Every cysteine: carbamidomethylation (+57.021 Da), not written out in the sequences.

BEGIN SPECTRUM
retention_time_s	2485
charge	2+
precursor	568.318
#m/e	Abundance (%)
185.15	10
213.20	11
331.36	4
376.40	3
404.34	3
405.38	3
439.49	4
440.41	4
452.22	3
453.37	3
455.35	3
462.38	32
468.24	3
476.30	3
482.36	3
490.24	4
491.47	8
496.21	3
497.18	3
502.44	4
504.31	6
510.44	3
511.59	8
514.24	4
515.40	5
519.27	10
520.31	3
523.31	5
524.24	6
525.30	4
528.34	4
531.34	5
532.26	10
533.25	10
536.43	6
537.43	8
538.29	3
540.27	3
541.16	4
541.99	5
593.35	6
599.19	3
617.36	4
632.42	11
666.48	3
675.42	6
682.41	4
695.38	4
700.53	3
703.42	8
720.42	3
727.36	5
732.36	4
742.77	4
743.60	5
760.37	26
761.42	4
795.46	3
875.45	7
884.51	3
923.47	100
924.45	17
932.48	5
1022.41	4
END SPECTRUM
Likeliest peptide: unidentified
Precursor neutral mass: 1134.621 Da

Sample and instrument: The sample was sourced from Pseudomonas putida KT2440. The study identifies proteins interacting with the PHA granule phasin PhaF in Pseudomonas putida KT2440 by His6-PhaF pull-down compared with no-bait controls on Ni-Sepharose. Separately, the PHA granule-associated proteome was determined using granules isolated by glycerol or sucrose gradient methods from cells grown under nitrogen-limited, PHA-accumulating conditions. Conditions of this sample: strain: KT2440; material: PHA granules; medium: M63 nitrogen-limited minimal medium with 15 mM sodium octanoate; time: 24 hours; extract: sucrose gradient granule isolation. The digesting enzyme was trypsin. Data were collected with CID fragmentation on LTQ Orbitrap Velos. Fragment masses are of low resolution, good to about 0.5 m/z.